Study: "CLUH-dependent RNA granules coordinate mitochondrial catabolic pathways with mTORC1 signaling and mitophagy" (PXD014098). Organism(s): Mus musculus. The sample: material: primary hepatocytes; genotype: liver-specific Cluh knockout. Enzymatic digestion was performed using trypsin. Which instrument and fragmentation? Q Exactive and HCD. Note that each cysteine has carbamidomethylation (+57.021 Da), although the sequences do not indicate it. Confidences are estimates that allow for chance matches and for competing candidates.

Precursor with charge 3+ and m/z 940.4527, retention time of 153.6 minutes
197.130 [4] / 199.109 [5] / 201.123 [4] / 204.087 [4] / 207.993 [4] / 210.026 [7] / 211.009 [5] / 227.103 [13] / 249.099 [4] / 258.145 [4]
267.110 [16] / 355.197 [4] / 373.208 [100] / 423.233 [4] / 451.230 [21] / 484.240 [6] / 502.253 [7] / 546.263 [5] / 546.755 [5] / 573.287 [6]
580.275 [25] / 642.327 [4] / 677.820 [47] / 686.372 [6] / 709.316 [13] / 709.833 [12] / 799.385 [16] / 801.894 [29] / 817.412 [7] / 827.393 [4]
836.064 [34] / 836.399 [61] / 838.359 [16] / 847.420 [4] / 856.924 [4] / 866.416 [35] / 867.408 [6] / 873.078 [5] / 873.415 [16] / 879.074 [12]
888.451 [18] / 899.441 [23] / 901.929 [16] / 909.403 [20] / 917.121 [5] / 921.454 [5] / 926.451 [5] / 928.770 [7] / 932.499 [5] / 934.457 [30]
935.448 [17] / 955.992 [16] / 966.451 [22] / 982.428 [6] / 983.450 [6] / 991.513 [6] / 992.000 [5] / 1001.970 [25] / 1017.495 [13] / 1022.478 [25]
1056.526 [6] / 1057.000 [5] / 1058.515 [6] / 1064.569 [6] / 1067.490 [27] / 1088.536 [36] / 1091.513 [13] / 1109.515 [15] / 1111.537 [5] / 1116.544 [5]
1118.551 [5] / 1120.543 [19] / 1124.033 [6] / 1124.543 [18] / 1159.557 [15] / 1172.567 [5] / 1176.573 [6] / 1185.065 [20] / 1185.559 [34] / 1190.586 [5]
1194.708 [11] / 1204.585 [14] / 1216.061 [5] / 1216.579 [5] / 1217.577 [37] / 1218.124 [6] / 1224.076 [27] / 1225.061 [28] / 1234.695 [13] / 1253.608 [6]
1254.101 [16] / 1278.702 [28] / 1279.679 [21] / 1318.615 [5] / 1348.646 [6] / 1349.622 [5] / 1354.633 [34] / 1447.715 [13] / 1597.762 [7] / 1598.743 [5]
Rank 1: ALEHEEEALSLGSVHEAEAMLAEPEK
Posterior probability: 99%
Mods: none
Explained intensity: 76%
Bond coverage: 20 of 25
Order not fixed by the main ion series: A1-L2, G12-V14, P24-K26
Fragment matches: y3 373.208 | y4 502.253 | y5 573.287 | y6 686.372 | y7 817.412 | y8 888.451 | y9 1017.495 | y10 1088.536 | y11 1217.577 | y12 1354.633 | y12++ 677.820 | y15 1597.762 | y15++ 799.385 | y17++ 899.441 | y18++ 955.992 | y19++ 991.513 | y21++ 1120.543 | y22++ 1185.065 | y23++ 1253.608 | y23+++ 836.064 | y24+++ 879.074 | b4 451.230 | b5 580.275 | b6 709.316 | b7 838.359 | b8 909.403 | b9 1022.478 | b10 1109.515 | b15++ 801.894 | b16++ 866.416 | b17++ 901.929 | b18++ 966.451 | b19++ 1001.970 | b20++ 1067.490 | b21++ 1124.033 | b22++ 1159.557 | b23++ 1224.076 | y2-H2O 258.145 | y3-H2O 355.197 | y4-H2O 484.240 | y16-NH3++ 847.420 | y21-H2O++ 1111.537 | b10-H2O 1091.513 | b10-H2O++ 546.263 | b11-H2O 1204.585 | b13-H2O 1348.646 | b14-H2O 1447.715 | a4 423.233 | precursor-H2O+++ 934.457 | int EP-CO 199.109 | int LS 201.123 | int EP 227.103 | int EH-H2O 249.099 | int EH 267.110 | y23+++ isotope 836.399 | y22++ isotope 1185.559 | y23++ isotope 1254.101